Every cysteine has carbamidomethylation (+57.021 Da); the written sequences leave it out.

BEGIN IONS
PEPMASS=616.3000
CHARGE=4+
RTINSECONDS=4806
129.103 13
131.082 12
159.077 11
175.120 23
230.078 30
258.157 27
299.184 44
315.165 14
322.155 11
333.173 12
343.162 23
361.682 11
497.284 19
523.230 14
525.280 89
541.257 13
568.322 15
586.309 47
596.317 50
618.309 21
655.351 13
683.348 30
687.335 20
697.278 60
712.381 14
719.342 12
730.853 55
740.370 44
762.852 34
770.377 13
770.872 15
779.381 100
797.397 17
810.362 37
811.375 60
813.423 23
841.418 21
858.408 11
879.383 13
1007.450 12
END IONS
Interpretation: RAAPEASGTPSSDAVSRLEEEM(ox)R
P(correct): 0.90
Modifications: oxidation on M22 | Formula: C98H164N32O40S | Calculated monoisotopic mass: 2461.1503 Da | From protein: Coronin-1A (CORO1A, P31146) | Precursor neutral mass: 2461.171 Da | Order not fixed by the main ion series: R1-A3, P4-E5, S12-D13, A14-E21
Peak identities:
ion	m/z
y1	175.120
y2	322.155
y10 2+	618.309
y12 2+	719.342
y13 2+	762.852
y14 2+	811.375
y14 3+	541.257
b3	299.184
b5	525.280
b6	596.317
b7	683.348
b8	740.370
b9	841.418
y2-CH4SO	258.157
y10-CH4SO 2+	586.309
y12-CH4SO 2+	687.335
y13-CH4SO 2+	730.853
y14-CH4SO 2+	779.381
b7-H2O 2+	333.173
b8-H2O 2+	361.682
a5	497.284
a6	568.322
a7	655.351
a8	712.381
a9	813.423
AS-CO internal	131.082
AS internal	159.077
SGTP internal	343.162

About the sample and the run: This sample is of Homo sapiens origin. Conditions of this sample: material: peripheral blood mononuclear cells; treatment: untreated control; extract: nuclear proteins; method: Q Exactive LC-MS/MS. Proteolytic enzyme: trypsin. The technique used to fragment the peptides was HCD.